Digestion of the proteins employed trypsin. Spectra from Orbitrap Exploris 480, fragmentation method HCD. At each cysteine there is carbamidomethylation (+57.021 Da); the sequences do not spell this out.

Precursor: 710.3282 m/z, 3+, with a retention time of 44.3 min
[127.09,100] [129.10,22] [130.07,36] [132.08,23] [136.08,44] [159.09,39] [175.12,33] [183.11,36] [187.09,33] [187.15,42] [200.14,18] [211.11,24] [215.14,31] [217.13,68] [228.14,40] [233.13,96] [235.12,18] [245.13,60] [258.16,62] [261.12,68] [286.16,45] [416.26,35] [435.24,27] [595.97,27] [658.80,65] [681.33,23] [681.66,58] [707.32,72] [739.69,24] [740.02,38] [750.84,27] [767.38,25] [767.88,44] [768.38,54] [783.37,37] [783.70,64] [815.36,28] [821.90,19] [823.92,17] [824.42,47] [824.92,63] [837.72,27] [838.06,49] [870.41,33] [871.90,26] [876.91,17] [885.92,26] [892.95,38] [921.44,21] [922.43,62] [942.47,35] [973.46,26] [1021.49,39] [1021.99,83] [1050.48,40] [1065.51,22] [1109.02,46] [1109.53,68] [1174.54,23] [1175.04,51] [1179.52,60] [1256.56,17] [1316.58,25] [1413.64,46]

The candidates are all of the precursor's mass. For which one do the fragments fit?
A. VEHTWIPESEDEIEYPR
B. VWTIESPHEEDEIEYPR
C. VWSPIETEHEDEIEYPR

B fits best. Ion types: b and y; matched: 5 for A, 15 for B and 10 for C.

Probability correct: 90%
Marked peaks:
imm(Y): 136.08
imm(W): 159.09
y1: 175.12
a2: 258.16
b2: 286.16
y3: 435.24
y10²⁺: 658.80
y11²⁺: 707.32
y12²⁺: 750.84
b13²⁺: 783.37
y13²⁺: 815.36
y14²⁺: 871.90
y7: 921.44
y15²⁺: 922.43
y8: 1050.48
y9: 1179.52
y10: 1316.58
y11: 1413.64